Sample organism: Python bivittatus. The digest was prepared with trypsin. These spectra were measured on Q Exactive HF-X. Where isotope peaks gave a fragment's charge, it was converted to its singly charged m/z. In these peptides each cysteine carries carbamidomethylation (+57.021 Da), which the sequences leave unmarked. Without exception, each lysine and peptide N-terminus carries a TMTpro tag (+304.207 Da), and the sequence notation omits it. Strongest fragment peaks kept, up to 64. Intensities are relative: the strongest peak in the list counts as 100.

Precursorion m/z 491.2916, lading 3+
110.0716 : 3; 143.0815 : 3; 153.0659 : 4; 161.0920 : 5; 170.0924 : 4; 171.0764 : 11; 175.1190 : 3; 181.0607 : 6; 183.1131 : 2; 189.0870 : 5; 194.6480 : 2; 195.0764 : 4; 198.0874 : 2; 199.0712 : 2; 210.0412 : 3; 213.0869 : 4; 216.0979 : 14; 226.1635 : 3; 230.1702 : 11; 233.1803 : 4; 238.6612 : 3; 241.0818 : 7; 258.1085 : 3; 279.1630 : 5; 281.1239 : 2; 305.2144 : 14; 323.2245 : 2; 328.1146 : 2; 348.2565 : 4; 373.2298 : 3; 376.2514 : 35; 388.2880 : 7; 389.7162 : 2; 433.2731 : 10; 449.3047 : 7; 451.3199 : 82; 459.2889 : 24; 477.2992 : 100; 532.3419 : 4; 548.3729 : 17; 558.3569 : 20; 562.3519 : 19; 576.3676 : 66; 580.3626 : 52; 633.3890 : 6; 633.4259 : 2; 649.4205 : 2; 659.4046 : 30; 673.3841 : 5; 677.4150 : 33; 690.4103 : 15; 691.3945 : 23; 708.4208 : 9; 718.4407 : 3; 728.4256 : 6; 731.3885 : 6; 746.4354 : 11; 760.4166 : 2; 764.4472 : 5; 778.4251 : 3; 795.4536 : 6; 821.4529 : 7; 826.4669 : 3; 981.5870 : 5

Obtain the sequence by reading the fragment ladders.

The precursor at m/z 491.2916, charge 3+, has a neutral mass of 1470.853 Da.

y ladder as read from the C-terminus, with water plus a proton (19.018) as the base:
y1 451.3199: +432.3021 = K(+304.21)
y2 580.3626: +129.0427 = E
y3 708.4208: +128.0582 = Q
y4 795.4536: +87.0328 = S
Gap between the last y ion and the whole peptide (MH+): 676.41 = a gap that this step does not resolve

b ladder (N-terminus first), start = proton (1.007):
b1 376.2514: +375.2441 = A with the terminal +304.21
b2 477.2992: +101.0478 = T
b3 576.3676: +99.0684 = V
b4 677.4150: +101.0474 = T
b5 764.4472: +87.0322 = S
Step from the last b ion to MH+ less water: 689.40 = a gap that this step does not resolve

The match is ATVTSQEK (calculated mass 1470.854 Da).

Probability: 0.99
Fragment ions:
mz,ion
451.3199,y1
226.1635,y1 2+
580.3626,y2
708.4208,y3
795.4536,y4
376.2514,b1
477.2992,b2
576.3676,b3
677.4150,b4
764.4472,b5
562.3519,y2-H2O
690.4103,y3-H2O
691.3945,y3-NH3
778.4251,y4-NH3
389.7162,y4-NH3 2+
459.2889,b2-H2O
558.3569,b3-H2O
659.4046,b4-H2O
746.4354,b5-H2O
348.2565,a1
449.3047,a2
548.3729,a3
649.4205,a4
161.0920,internal TS-CO
171.0764,internal TS-H2O
189.0870,internal TS
198.0874,internal SQ-H2O
216.0979,internal SQ
258.1085,internal QE
305.2144,intact tag